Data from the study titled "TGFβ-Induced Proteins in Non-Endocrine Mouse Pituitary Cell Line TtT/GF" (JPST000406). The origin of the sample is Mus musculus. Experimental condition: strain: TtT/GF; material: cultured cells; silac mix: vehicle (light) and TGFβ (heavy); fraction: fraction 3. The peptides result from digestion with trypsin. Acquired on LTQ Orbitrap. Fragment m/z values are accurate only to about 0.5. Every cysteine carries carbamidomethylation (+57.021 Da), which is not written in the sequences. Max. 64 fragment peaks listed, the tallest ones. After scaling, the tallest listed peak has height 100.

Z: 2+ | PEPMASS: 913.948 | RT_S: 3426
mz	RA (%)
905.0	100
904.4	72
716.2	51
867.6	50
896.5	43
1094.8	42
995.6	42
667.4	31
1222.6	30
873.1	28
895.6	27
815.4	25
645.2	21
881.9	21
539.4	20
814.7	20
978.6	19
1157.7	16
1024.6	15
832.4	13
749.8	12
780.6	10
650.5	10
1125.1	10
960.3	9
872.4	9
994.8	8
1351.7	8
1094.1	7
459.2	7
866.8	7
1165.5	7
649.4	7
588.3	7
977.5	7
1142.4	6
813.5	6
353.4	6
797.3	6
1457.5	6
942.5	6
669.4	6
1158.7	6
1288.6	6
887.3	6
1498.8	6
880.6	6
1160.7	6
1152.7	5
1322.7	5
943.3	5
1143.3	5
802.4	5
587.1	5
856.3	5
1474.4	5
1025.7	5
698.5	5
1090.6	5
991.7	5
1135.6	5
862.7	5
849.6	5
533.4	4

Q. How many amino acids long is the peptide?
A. The peptide is 17 residues long.

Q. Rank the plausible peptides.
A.
#1 QAEM[Oxidation]EGAVQSIQGELSK[Label:13C(6)] | 99%

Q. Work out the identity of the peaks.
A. prec-H2O++ at 905.0; y8+ at 867.6; y10+ at 1094.8; y9+ at 995.6; y6+ at 667.4; y12+ at 1222.6; b8-NH3+ at 815.4; b6-NH3+ at 645.2; y5+ at 539.4; y15++ at 814.7; y9-NH3+ at 978.6; b8+ at 832.4; y14++ at 749.8; y7+ at 780.6; y6-NH3+ at 650.5; b9+ at 960.3; y13+ at 1351.7; b4-NH3+ at 459.2; y6-H2O+ at 649.4; b5-NH3+ at 588.3; y3+ at 353.4; b9-H2O+ at 942.5; b12+ at 1288.6; y14+ at 1498.8; b11+ at 1160.7; b5-H2O+ at 587.1; y8-H2O+ at 849.6

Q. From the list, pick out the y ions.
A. y3, y5, y6, y7, y8, y9, y10, y12, y13, y14 and y15.

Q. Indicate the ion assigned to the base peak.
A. Ion prec-H2O++ is the peak at m/z 905.0: the whole peptide after loss of water.

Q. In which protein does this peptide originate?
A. Caveolae-associated protein 1 (Cavin1, O54724), residues 81 to 97.